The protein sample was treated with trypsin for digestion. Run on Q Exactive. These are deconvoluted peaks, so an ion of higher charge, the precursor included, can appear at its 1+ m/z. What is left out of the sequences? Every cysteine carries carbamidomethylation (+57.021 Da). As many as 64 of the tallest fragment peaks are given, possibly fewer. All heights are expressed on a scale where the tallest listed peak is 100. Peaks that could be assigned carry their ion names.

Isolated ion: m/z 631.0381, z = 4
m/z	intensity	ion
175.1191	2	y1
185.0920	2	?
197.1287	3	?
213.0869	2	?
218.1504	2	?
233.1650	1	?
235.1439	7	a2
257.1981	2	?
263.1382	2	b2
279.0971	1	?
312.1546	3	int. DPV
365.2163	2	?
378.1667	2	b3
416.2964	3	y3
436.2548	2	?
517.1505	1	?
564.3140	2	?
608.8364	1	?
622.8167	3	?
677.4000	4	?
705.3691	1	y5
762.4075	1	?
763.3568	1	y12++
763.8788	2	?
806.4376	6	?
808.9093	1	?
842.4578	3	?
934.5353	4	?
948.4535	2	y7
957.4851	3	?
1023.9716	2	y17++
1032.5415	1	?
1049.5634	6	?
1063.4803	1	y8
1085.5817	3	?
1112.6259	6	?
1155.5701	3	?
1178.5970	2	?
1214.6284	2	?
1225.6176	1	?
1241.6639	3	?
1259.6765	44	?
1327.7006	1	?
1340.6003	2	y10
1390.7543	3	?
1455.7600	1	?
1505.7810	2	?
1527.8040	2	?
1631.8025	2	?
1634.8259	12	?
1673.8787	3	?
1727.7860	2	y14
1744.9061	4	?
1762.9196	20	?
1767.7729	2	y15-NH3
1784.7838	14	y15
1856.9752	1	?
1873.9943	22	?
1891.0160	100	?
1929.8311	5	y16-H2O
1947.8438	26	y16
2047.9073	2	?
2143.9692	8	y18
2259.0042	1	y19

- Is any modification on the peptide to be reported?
  Modifications to report: none.

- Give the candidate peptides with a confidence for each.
  VYDPVYGSDGKNYDNECELKR [99%]

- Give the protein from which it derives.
  Kazal-like domain-containing protein (NEMVEDRAFT_v1g107451, A7S7C6), residues 50 to 70 (not unique: other genes encoding it, 3).

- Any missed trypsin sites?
  2 left uncut: after K11 and K20.